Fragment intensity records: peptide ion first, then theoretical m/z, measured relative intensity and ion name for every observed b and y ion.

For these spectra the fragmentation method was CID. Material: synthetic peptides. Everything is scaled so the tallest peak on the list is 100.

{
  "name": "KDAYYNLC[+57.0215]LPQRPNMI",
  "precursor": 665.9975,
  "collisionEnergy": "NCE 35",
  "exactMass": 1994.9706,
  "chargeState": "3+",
  "mz": [244.129, 263.142, 428.229, 434.714, 474.238, 478.230, 484.771, 514.729, 564.786, 571.271, 619.797, 621.328, 630.339, 641.293, 678.350, 683.827, 755.336, 758.398, 759.881, 761.877, 810.404, 841.413, 855.451, 867.425, 868.420, 876.932, 932.945, 934.445, 968.535, 1028.451, 1128.565, 1141.535],
  "ab": [1, 2, 53, 4, 15, 8, 10, 14, 7, 48, 6, 18, 24, 6, 3, 7, 8, 5, 4, 30, 12, 5, 82, 45, 13, 10, 100, 32, 9, 9, 3, 22],
  "annotation": ["b(2)", "y(2)", "y(7)(2+)", "b(7)(2+)", "y(4)", "b(4)", "y(8)(2+)", "b(8)(2+)", "y(9)(2+)", "b(9)(2+)", "b(10)(2+)", "y(10)(2+)", "y(5)", "b(5)", "y(11)(2+)", "b(11)(2+)", "b(6)", "y(6)", "y(12)(2+)", "b(12)(2+)", "b(13)(2+)", "y(13)(2+)", "y(7)", "b(14)(2+)", "b(7)", "y(14)(2+)", "b(15)(2+)", "y(15)(2+)", "y(8)", "b(8)", "y(9)", "b(9)"]
}

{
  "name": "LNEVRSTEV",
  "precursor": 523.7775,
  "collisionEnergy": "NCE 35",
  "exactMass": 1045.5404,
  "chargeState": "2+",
  "mz": [228.134, 247.129, 296.158, 348.177, 357.177, 400.717, 410.214, 435.209, 456.245, 465.238, 467.235, 591.310, 612.346, 690.378, 699.378, 800.426, 819.421, 929.469, 933.464],
  "ab": [23, 6, 1, 2, 17, 4, 3, 5, 49, 100, 6, 32, 12, 29, 4, 30, 49, 20, 8],
  "annotation": ["b(2)", "y(2)", "y(5)(2+)", "y(3)", "b(3)", "b(7)(2+)", "y(7)(2+)", "y(4)", "b(4)", "b(8)(2+)", "y(8)(2+)", "y(5)", "b(5)", "y(6)", "b(6)", "b(7)", "y(7)", "b(8)", "y(8)"]
}

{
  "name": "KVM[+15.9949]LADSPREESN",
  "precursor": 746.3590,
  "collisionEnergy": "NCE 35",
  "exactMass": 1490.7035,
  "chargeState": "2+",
  "mz": [375.206, 488.290, 559.327, 572.295, 632.777, 634.279, 636.816, 674.354, 680.332, 682.312, 731.332, 761.386, 818.364, 933.391, 1004.428, 1117.512, 1264.547, 1363.616],
  "ab": [2, 4, 10, 4, 2, 4, 19, 62, 10, 4, 19, 4, 100, 40, 35, 23, 15, 8],
  "annotation": ["b(3)", "b(4)", "b(5)", "b(10)(2+)", "y(11)(2+)", "y(5)", "b(11)(2+)", "b(6)", "b(12)(2+)", "y(12)(2+)", "y(6)", "b(7)", "y(7)", "y(8)", "y(9)", "y(10)", "y(11)", "y(12)"]
}

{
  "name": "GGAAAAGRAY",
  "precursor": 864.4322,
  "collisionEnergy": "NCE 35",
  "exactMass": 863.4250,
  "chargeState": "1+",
  "mz": [257.124, 328.162, 399.199, 409.219, 456.220, 466.241, 537.278, 608.315, 612.321, 679.352, 683.358, 750.389, 807.411],
  "ab": [2, 11, 15, 3, 5, 5, 8, 10, 100, 6, 45, 9, 3],
  "annotation": ["b(4)", "b(5)", "b(6)", "y(3)", "b(7)", "y(4)", "y(5)", "y(6)", "b(8)", "y(7)", "b(9)", "y(8)", "y(9)"]
}

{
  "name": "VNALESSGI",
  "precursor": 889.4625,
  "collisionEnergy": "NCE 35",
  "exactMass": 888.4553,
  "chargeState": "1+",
  "mz": [285.156, 398.240, 492.230, 527.282, 605.314, 614.314, 676.351, 701.346, 758.368, 790.394],
  "ab": [2, 4, 27, 57, 20, 22, 24, 53, 100, 4],
  "annotation": ["b(3)", "b(4)", "y(5)", "b(5)", "y(6)", "b(6)", "y(7)", "b(7)", "b(8)", "y(8)"]
}

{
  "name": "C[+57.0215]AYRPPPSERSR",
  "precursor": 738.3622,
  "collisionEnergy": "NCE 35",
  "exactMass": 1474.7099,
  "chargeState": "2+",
  "mz": [232.075, 262.151, 366.193, 373.176, 395.138, 418.252, 463.246, 529.740, 551.240, 607.790, 622.828, 634.327, 648.292, 651.306, 658.347, 731.379, 828.432, 842.398, 925.485, 929.430, 1058.472, 1214.573, 1301.606],
  "ab": [3, 10, 1, 1, 12, 21, 11, 4, 100, 17, 8, 1, 4, 72, 8, 96, 6, 1, 61, 4, 60, 15, 9],
  "annotation": ["b(2)", "y(2)", "y(6)(2+)", "b(6)(2+)", "b(3)", "y(3)", "y(8)(2+)", "b(9)(2+)", "b(4)", "b(10)(2+)", "y(10)(2+)", "y(5)", "b(5)", "b(11)(2+)", "y(11)(2+)", "y(6)", "y(7)", "b(7)", "y(8)", "b(8)", "b(9)", "b(10)", "b(11)"]
}

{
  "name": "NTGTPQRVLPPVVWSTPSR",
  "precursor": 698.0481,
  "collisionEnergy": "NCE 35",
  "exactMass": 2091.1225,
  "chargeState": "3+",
  "mz": [359.204, 374.167, 416.719, 427.728, 460.251, 466.253, 471.220, 484.270, 514.780, 532.796, 547.283, 563.306, 581.322, 619.848, 630.857, 669.382, 680.391, 733.363, 755.379, 773.430, 816.946, 832.431, 854.448, 859.989, 867.470, 910.513, 915.997, 931.500, 939.023, 967.532, 1028.552, 1125.605],
  "ab": [3, 2, 2, 3, 6, 4, 2, 17, 1, 7, 7, 100, 2, 3, 6, 3, 18, 10, 1, 9, 10, 5, 4, 21, 5, 2, 2, 1, 13, 42, 6, 29],
  "annotation": ["y(3)", "b(4)", "y(7)(2+)", "b(8)(2+)", "y(4)", "y(8)(2+)", "b(5)", "b(9)(2+)", "y(9)(2+)", "b(10)(2+)", "y(5)", "y(10)(2+)", "b(11)(2+)", "y(11)(2+)", "b(12)(2+)", "y(12)(2+)", "b(13)(2+)", "y(6)", "b(7)", "b(14)(2+)", "b(15)(2+)", "y(7)", "b(8)", "y(15)(2+)", "b(16)(2+)", "y(16)(2+)", "b(17)(2+)", "y(8)", "y(17)(2+)", "b(9)", "y(9)", "y(10)"]
}

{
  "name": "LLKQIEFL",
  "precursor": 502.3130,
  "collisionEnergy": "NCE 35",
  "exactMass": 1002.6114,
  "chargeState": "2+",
  "mz": [227.175, 242.168, 279.170, 355.270, 363.231, 389.229, 408.213, 436.766, 445.771, 483.329, 521.297, 596.413, 649.356, 725.456, 777.451, 872.524, 890.535],
  "ab": [25, 3, 66, 4, 4, 3, 16, 86, 6, 8, 3, 41, 10, 89, 100, 46, 8],
  "annotation": ["b(2)", "b(4)(2+)", "y(2)", "b(3)", "b(6)(2+)", "y(6)(2+)", "y(3)", "b(7)(2+)", "y(7)(2+)", "b(4)", "y(4)", "b(5)", "y(5)", "b(6)", "y(6)", "b(7)", "y(7)"]
}